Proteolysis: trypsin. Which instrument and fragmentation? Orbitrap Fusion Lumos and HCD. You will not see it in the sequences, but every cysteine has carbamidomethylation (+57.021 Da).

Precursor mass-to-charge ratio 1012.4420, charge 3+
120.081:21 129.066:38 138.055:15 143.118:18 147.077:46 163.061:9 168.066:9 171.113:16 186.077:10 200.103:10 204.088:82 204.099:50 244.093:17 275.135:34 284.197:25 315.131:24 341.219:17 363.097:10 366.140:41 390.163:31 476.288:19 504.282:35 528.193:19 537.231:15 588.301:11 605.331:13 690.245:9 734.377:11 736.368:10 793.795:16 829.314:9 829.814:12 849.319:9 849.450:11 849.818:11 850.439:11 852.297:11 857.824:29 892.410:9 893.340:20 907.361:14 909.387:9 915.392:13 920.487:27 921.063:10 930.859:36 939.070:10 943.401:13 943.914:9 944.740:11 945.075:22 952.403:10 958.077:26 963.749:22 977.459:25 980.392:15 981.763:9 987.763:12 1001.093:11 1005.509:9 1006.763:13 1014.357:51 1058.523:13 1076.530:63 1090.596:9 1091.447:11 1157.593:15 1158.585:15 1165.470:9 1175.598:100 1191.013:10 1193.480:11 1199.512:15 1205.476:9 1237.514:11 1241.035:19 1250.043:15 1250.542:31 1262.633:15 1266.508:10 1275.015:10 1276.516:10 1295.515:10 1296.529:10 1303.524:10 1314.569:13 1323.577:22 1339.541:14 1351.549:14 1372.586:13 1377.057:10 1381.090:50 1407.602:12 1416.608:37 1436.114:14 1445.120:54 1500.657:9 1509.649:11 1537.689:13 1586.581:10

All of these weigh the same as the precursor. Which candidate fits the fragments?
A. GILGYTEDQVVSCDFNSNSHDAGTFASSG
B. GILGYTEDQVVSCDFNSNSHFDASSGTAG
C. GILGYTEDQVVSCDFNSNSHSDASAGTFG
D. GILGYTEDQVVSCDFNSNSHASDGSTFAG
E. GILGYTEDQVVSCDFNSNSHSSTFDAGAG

E, peptide GILGYTEDQVVSCDFNSNSHSSTFDAGAG. b and y ions with a match: 16 for A, 18 for B, 16 for C, 18 for D and 27 for E.

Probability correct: 99%
Peaks accounted for:
- y2, 147.077
- y3, 204.099
- y4, 275.135
- y5, 390.163
- y6, 537.231
- y13, 1237.514
- y14, 1351.549
- y18++, 930.859
- y19++, 980.392
- y24++, 1266.508
- b2, 171.113
- b3, 284.197
- b4, 341.219
- b5, 504.282
- b6, 605.331
- b7, 734.377
- b9, 977.459
- b10, 1076.530
- b11, 1175.598
- b12, 1262.633
- b14, 1537.689
- b22++, 1199.512
- b23++, 1250.043
- b24++, 1323.577
- b25++, 1381.090
- b26++, 1416.608
- b27++, 1445.120
- y2-H2O, 129.066
- y25-NH3++, 1339.541
- b10-H2O, 1058.523
- b11-H2O, 1157.593
- b22-NH3++, 1191.013
- b23-H2O++, 1241.035
- b24-H2O++, 1314.569
- b25-NH3++, 1372.586
- b26-H2O++, 1407.602
- b27-H2O++, 1436.114
- a2, 143.118
- a5, 476.288
- parent-NH3+++, 1006.763
- int(AGA), 200.103
- int(DQ), 244.093
- int(DAGA), 315.131
- int(SCD), 363.097
- imm F, 120.081
- b23++ M+1, 1250.542